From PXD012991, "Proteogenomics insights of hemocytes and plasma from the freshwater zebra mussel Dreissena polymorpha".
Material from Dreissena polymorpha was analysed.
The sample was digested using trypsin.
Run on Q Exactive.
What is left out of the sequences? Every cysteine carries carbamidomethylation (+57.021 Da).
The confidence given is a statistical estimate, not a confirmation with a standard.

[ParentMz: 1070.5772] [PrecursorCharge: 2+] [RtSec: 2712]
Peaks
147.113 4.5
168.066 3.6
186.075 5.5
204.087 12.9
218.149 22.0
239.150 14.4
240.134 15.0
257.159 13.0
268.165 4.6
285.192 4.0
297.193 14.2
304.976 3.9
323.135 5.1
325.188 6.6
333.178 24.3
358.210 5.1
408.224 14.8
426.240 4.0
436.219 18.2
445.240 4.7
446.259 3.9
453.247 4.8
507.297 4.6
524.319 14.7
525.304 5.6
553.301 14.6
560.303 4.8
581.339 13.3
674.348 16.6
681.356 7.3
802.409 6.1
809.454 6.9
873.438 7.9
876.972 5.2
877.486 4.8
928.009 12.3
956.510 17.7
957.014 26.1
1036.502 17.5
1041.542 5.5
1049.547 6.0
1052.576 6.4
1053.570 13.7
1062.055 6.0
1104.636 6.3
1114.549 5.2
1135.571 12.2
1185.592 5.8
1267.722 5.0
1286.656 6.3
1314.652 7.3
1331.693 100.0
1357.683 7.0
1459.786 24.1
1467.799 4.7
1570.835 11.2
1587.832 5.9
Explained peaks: 147.113 -> y1; 218.149 -> y2; 333.178 -> y3; 446.259 -> y4; 560.303 -> y5; 674.348 -> y6; 802.409 -> y7; 873.438 -> y8; 1036.502 -> y9; 1135.571 -> y10; 1331.693 -> y12; 1459.786 -> y13; 1587.832 -> y14; 928.009 -> y17^2+; 956.510 -> y18^2+; 553.301 -> b6; 681.356 -> b7; 809.454 -> b8; 1104.636 -> b11; 1267.722 -> b12; 1314.652 -> y12-17; 1570.835 -> y14-17; 525.304 -> a6; 1062.055 -> precursor-17^2+; 257.159 -> internal QK; 268.165 -> internal PGI; 325.188 -> internal GPGI; 524.319 -> internal PGIQK; 957.014 -> y18^2+ isotope
Suggested sequence: VEGPGIQKPVVYAQNNIDAK (almost certain)
Mods: none
Calculated mass: 2139.1324 Da
Precursor mass error: +3.5 ppm
Intensity explained: 65%
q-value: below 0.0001
Protein's organism: Dreissena polymorpha
Precursor neutral mass: 2139.140 Da
Residues the ladder does not order: V1-E2, P4-I6, P9-V10